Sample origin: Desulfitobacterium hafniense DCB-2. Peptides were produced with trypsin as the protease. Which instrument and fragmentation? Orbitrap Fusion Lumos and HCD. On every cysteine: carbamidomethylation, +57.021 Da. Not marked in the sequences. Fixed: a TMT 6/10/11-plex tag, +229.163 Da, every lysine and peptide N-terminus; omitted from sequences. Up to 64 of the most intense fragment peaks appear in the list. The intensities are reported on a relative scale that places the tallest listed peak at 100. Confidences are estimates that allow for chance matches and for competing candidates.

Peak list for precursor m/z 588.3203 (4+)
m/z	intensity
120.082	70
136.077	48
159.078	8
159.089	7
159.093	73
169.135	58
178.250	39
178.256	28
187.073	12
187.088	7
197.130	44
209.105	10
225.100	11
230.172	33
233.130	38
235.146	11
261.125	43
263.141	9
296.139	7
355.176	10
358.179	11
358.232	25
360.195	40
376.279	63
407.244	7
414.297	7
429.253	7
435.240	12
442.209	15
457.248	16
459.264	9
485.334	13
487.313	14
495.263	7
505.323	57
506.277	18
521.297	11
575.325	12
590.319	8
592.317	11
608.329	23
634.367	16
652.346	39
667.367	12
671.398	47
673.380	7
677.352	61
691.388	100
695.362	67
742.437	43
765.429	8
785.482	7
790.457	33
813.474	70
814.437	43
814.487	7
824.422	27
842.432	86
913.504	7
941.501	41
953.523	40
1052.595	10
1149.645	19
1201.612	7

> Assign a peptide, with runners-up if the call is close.
* QYSSFVPYPVYVGEEK 99%

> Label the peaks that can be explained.
376.279 (y1), 505.323 (y2), 634.367 (y3), 691.388 (y4), 790.457 (y5), 953.523 (y6), 1052.595 (y7), 1149.645 (y8), 575.325 (y8++), 358.232 (b1), 521.297 (b2), 608.329 (b3), 695.362 (b4), 842.432 (b5), 941.501 (b6), 1201.612 (b8), 487.313 (y2-H2O), 673.380 (y4-H2O), 590.319 (b3-H2O), 677.352 (b4-H2O), 824.422 (b5-H2O), 667.367 (a4), 814.437 (a5), 913.504 (a6), 159.078 (GE-CO internal), 169.135 (VP-CO internal), 187.073 (GE internal), 197.130 (VP internal), 233.130 (PY-CO internal), 235.146 (VY-CO internal), 261.125 (PY internal), 263.141 (VY internal), 358.179 (PYP internal), 360.195 (VPY internal), 457.248 (VPYP internal), 459.264 (PVYV internal), 120.082 (F immonium), 136.077 (Y immonium), 230.172 (tag ion)

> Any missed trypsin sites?
Missed sites: 0.